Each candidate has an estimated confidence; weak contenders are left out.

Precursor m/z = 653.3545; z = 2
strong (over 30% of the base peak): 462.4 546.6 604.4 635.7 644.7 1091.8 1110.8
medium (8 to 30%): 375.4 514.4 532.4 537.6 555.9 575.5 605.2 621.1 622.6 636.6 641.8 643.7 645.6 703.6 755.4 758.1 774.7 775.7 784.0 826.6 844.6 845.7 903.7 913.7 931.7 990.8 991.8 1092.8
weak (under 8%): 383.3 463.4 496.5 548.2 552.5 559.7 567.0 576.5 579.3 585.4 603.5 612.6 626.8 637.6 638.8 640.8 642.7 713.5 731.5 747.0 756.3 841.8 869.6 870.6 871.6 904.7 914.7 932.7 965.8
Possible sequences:
1) TLTSEAQISSLR (almost certain, 99%)
PTMs: none; Monoisotopic mass: 1304.6936 Da; Mass error: +0.7 ppm; Bonds covered: 8 of 11; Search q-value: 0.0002; Measured neutral mass: 1304.694 Da; Residues whose order the peaks leave open: T1-L2, S10-R12
Matched peaks:
y3 or a4	375.4
y4	462.4
y4 iso1	463.4
b5-H2O	514.4
b5	532.4
y10-H2O 2+	537.6
y10 2+	546.6
y5	575.5
y5 iso1	576.5
b6-H2O	585.4
b6	603.5
p-H2O 2+	644.7
y6	703.6
b7-H2O	713.5
b7	731.5
y7	774.7
y7 iso1	775.7
b8-H2O	826.6
b8	844.6
b8 iso1	845.7
y8	903.7
y8 iso1	904.7
b9-H2O	913.7
b9	931.7
b9 iso1	932.7
y9	990.8
y9 iso1	991.8
y10	1091.8
y10 iso1	1092.8

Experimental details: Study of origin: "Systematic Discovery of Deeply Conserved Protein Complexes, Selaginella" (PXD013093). The biological source of the sample is Selaginella moellendorffii. Sample conditions: run type: fraction series; material: green tissue; extract: native protein extract, size exclusion chromatography; fraction: SEC fraction 23. The digestion used trypsin. MS/MS acquired on Orbitrap Fusion Lumos. Low-resolution MS/MS; allow 0.5 m/z on fragment masses.